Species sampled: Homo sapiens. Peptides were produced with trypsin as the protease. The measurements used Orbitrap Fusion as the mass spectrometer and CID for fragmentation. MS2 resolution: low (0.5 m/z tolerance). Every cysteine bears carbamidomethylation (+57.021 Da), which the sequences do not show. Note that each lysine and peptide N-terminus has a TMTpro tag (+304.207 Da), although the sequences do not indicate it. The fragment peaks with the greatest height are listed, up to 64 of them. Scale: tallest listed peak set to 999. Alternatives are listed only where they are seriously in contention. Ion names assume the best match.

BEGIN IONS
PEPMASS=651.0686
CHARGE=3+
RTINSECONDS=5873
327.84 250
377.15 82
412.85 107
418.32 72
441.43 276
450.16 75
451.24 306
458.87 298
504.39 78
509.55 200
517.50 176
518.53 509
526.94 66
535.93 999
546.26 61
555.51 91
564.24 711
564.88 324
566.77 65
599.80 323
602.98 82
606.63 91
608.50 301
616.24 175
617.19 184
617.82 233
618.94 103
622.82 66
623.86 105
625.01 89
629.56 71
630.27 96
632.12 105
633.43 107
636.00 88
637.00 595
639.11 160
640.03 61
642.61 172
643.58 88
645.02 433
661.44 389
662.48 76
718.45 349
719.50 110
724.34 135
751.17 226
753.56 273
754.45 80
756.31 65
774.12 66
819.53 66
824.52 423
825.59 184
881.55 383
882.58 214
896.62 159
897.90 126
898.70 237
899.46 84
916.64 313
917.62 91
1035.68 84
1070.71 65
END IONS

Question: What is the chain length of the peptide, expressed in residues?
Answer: Its length is 14 residues.

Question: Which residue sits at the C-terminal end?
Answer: Lysine, K.

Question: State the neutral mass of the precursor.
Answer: 1950.184 Da, found by subtracting 1.00728 from the m/z and multiplying the difference by 3.

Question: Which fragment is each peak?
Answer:
| m/z | ion |
|---|---|
| 535.93 | y8++ |
| 564.24 | y2 or y9++ |
| 637.00 | b11-H2O++ |
| 518.53 | b8++ |
| 645.02 | parent-H2O+++ |
| 824.52 | b5 |
| 661.44 | y3 |
| 881.55 | b6 |
| 718.45 | y4 |
| 599.80 | y10++ |
| 916.64 | y6 |
| 451.24 | y1 |
| 608.50 | b10-H2O++ |
| 458.87 | y6++ |
| 441.43 | b6++ |
| 753.56 | b4 |
| 327.84 | b3++ |
| 617.82 | b10++ |
| 751.17 | b13++ |
| 882.58 | b6 isotope |
| 509.55 | b8-H2O++ |
| 825.59 | b5 isotope |
| 517.50 | b2 |
| 719.50 | y4 isotope |
| 412.85 | b5++ |
| 917.62 | y6 isotope |
| 1035.68 | b8 |
| 377.15 | b4++ |
| 754.45 | b4 isotope |
| 662.48 | y3 isotope |
| 418.32 | b1 |
| 526.94 | y8-H2O++ |
| 819.53 | y5 |
| 1070.71 | y8 |
| 566.77 | b9++ |
| 546.26 | y2-H2O |

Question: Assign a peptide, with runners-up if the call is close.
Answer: LVHVAGPGPTGPIK, firm